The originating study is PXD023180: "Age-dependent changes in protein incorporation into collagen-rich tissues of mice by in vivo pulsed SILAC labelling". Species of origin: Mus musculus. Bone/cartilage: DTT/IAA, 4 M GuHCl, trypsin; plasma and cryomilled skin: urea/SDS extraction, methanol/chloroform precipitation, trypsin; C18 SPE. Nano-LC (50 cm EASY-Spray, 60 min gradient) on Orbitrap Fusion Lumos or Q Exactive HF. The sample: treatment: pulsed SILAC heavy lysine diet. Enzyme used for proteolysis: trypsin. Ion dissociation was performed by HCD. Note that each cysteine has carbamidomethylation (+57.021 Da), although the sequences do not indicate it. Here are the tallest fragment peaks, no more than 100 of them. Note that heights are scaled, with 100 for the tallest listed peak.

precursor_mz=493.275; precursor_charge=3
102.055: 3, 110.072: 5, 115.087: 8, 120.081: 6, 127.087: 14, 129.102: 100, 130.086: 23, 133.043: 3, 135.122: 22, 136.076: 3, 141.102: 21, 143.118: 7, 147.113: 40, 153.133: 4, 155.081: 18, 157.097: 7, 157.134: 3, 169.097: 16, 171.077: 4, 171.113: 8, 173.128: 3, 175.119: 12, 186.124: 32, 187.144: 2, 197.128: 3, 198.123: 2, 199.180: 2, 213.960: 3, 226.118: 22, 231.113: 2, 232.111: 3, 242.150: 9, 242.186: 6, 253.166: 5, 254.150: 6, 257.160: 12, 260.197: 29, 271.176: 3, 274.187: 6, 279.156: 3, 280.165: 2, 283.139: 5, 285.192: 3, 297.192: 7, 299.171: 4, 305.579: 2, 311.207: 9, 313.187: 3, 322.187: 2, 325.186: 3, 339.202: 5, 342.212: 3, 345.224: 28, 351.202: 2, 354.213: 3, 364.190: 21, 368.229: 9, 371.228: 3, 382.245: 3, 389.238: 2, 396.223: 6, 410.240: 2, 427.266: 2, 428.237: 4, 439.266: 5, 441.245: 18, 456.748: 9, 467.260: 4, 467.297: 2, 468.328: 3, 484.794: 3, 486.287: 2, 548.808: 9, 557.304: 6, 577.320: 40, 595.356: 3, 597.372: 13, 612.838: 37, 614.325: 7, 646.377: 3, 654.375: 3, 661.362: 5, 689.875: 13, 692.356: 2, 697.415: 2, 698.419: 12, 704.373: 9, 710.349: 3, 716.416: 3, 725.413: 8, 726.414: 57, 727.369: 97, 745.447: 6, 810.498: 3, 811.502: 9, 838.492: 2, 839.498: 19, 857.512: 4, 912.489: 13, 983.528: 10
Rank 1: VGRPRSMLRSYR
Posterior probability: 30%
Also possible: QIEILELEDLEK(+6) (15%)
Ion assignments for the leading candidate:
- y1 +R, 175.119
- y7, 912.489
- y7 2+, 456.748
- y10 2+ +RPR, 661.362
- y10 3+, 441.245
- y11 2+ +G, 689.875
- b2 +VG, 157.097
- b3 +R, 313.187
- b4 +P, 410.240
- y5-NH3 2+, 339.202
- a2, 129.102
- imm. Y, 136.076